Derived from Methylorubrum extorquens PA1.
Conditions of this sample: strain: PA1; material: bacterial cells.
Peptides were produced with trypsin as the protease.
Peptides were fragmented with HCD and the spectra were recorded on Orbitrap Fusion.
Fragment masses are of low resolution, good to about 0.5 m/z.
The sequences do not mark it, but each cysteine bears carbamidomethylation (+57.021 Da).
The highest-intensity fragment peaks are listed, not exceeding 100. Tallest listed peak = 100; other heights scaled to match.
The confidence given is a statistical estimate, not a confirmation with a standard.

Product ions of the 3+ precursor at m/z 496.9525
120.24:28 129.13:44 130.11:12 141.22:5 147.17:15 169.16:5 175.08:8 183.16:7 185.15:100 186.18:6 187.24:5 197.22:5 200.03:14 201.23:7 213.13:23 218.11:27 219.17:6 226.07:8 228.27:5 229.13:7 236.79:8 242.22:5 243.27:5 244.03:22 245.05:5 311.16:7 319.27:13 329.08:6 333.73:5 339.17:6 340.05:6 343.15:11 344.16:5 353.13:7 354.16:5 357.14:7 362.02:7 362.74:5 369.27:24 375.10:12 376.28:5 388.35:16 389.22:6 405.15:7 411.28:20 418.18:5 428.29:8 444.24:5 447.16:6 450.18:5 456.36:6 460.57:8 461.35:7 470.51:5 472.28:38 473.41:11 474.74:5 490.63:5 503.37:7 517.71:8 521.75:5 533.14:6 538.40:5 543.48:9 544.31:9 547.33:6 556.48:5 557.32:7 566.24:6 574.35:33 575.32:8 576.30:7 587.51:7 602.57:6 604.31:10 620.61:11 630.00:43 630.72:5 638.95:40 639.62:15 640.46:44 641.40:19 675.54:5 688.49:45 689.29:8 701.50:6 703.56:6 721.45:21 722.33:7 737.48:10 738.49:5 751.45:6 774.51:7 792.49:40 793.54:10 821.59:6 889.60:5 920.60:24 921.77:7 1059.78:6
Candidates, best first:
#1 LVENIKAFADAVAK | 99%
Modified residues: none; Chemical formula: C68H113N17O20; Monoisotopic mass: 1487.8348 Da; Mass error: +0.6 ppm; Matched intensity: 46%; Backbone bonds with an ion: 11 of 13; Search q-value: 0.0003; Protein's organism: Methylorubrum extorquens; Measured neutral mass: 1487.836 Da; Order taken from the database: E3-N4, A11-V12
Peak identities:
a2: 185.15
y13(2+): 688.49
y1-H2O: 129.13
y12-H2O(2+): 630.00
y12(2+): 638.95
y8: 792.49
y6: 574.35
imm F: 120.24
y2: 218.11
y9: 920.60
b2: 213.13
y7: 721.45
y4: 388.35
y1: 147.17
y8 isotope: 793.54
y6 isotope: 575.32
a4: 428.29
y5: 503.37
y6-NH3: 557.32
y7 isotope: 722.33
y9 isotope: 921.77
b4: 456.36